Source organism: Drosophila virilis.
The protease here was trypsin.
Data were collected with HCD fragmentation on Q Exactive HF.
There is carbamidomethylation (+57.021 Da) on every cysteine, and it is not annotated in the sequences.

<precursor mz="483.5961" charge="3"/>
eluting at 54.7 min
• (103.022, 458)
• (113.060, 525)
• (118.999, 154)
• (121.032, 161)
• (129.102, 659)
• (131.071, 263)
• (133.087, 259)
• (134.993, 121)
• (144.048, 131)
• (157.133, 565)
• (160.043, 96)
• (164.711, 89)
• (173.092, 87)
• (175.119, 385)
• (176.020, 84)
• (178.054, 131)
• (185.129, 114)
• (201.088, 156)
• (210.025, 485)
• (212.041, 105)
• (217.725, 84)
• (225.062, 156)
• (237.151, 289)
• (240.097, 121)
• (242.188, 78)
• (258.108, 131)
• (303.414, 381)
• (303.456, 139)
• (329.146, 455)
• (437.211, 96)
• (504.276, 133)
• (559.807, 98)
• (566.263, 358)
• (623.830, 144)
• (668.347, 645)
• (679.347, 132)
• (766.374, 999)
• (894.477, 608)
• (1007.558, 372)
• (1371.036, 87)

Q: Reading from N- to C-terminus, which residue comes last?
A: The residue is arginine (R).

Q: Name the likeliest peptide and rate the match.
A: IAEQLKSIEFDR, confident, 99%

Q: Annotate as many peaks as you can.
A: a2 = 157.133; AE-CO internal = 173.092; y1 = 175.119; b2 = 185.129; AE internal = 201.088; EQ-H2O internal = 240.097; LK internal = 242.188; EQ internal = 258.108; AEQ internal = 329.146; y3 = 437.211; y8 2+ = 504.276; y4 = 566.263; y10-H2O 2+ = 623.830; y11 2+ = 668.347; y5 = 679.347; y6 = 766.374; y7 = 894.477; y8 = 1007.558

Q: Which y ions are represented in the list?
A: y1, y3, y4, y5, y6, y7, y8 and y11.

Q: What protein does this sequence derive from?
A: Uncharacterized protein, isoform A (Dvir\GJ13096, B4LEZ0), residues 268 to 279.

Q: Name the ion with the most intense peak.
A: At m/z 766.374 the ion is y6, which denotes the last 6 residues (SIEFDR), charge 1+.